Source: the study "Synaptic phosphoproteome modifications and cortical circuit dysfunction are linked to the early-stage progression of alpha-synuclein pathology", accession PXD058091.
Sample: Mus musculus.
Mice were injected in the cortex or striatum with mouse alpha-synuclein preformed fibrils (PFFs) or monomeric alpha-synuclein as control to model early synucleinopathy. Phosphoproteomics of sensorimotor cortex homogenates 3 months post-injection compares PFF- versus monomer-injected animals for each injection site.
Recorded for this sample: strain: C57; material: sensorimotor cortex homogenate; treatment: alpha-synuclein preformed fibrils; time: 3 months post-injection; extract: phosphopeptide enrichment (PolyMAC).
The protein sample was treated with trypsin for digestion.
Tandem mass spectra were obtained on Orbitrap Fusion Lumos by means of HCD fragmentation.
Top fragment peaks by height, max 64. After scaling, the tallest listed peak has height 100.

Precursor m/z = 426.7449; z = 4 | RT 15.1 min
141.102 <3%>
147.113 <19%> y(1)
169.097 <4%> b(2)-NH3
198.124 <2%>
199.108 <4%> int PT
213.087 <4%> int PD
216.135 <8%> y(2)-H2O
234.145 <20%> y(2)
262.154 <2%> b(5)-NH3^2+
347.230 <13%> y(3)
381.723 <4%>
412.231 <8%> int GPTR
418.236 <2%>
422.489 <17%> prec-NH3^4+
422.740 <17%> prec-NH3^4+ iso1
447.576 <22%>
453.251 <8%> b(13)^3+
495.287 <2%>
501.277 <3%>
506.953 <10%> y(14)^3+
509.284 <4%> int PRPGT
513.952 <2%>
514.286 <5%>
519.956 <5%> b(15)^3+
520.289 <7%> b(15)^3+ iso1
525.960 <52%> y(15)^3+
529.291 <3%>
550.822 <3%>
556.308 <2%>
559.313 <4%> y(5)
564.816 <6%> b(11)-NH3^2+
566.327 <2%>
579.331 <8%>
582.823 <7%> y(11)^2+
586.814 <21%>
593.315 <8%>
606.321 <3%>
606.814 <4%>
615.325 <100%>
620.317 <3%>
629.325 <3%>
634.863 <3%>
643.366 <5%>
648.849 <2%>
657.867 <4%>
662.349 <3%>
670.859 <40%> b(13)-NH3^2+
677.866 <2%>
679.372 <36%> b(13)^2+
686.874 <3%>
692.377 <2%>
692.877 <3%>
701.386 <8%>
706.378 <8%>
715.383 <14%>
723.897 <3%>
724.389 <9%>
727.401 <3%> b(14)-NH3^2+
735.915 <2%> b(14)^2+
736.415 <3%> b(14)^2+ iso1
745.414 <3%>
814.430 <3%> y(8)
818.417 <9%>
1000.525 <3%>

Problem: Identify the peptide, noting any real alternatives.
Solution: {"KGPTRPPRPGTPDLSK": "very strong"}

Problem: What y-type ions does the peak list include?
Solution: y1, y2, y3, y5, y8, y11, y14 and y15.

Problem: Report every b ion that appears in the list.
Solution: b13, b14 and b15.